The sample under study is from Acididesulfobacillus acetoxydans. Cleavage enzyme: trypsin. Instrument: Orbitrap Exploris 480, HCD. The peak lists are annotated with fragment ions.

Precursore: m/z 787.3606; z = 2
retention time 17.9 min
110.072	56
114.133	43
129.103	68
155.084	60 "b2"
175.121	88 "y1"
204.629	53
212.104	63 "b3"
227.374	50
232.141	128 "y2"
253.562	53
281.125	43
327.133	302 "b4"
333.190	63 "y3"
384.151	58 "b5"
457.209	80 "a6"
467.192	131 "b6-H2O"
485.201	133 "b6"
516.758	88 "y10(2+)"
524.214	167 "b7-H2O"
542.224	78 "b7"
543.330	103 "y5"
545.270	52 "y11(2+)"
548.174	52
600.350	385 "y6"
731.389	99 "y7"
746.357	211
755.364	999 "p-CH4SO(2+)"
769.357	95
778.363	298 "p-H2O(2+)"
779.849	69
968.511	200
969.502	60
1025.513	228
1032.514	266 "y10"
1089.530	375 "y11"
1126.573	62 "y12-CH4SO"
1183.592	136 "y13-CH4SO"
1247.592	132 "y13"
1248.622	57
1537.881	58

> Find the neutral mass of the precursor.
1572.707 Da, calculated as (m/z − 1.00728) × 2.

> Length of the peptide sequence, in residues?
The peptide has 17 residues.

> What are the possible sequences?
PGGDGTGPM(ox)GMGPLTGR (fairly confident, 95%)